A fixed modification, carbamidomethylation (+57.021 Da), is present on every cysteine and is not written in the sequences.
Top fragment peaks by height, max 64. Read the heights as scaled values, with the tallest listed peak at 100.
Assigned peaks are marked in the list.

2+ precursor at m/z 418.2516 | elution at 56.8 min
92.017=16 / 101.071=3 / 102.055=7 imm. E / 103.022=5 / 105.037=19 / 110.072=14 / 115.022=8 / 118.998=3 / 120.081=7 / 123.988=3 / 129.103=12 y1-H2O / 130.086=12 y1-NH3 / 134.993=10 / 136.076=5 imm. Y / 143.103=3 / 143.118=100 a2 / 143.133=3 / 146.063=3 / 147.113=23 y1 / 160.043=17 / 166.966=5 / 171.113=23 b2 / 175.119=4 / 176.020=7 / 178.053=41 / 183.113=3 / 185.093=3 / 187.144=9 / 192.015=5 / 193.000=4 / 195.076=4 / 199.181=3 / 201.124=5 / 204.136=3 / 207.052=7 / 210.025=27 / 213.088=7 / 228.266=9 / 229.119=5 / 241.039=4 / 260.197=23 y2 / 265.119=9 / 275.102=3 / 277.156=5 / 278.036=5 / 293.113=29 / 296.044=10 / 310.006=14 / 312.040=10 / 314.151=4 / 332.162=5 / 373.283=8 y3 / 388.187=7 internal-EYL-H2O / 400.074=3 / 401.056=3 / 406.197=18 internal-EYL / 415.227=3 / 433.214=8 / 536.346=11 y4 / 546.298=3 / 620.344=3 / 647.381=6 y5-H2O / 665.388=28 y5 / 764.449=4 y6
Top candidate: AVEYLIK [99%]
Mods: none | Formula: C40H66N8O11 | Mass error: +4.2 ppm | Precursor neutral mass: 834.489 Da | Residues whose order the peaks leave open: none

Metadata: Species of origin: Temnothorax nylanderi. The proteins were cleaved with trypsin. Instrument: Q Exactive HF (fragmentation by HCD).